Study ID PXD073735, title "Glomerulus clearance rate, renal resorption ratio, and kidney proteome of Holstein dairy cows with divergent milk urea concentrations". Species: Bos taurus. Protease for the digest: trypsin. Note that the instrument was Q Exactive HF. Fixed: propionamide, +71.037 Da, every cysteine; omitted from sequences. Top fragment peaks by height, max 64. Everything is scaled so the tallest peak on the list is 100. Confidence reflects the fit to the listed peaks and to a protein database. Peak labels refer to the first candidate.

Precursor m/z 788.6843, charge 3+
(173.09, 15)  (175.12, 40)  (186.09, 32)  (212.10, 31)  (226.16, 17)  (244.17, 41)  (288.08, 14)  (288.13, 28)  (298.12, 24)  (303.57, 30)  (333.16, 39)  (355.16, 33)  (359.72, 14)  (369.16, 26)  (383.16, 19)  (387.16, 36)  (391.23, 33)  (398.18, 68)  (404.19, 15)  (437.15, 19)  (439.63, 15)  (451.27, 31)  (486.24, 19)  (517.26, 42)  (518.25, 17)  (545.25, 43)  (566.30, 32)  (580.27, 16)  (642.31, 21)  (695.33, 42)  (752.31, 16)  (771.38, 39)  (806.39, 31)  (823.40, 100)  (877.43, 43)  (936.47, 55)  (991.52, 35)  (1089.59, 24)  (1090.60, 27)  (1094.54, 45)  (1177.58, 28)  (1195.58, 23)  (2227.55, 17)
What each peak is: y1 175.12, y3 451.27, y4 566.30, y5 695.33, y6 823.40, y7 936.47, y9 1094.54, y10 1195.58, b2 186.09, b3 333.16, b4 404.19, y10-H2O 1177.58, b4-NH3 387.16, internal CFD 437.15
Candidate peptides:
  NAFACFDEEATGTIQEDYLR (confidence 0.99)
Elemental formula: C102H150N26O37S; Calculated monoisotopic mass: 2363.0376 Da; Mass error: -2.8 ppm; Share of listed intensity explained: 40%; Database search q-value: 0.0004; Order not fixed by the main ion series: N1-A2, C5-A10, G12-T13, Y18-L19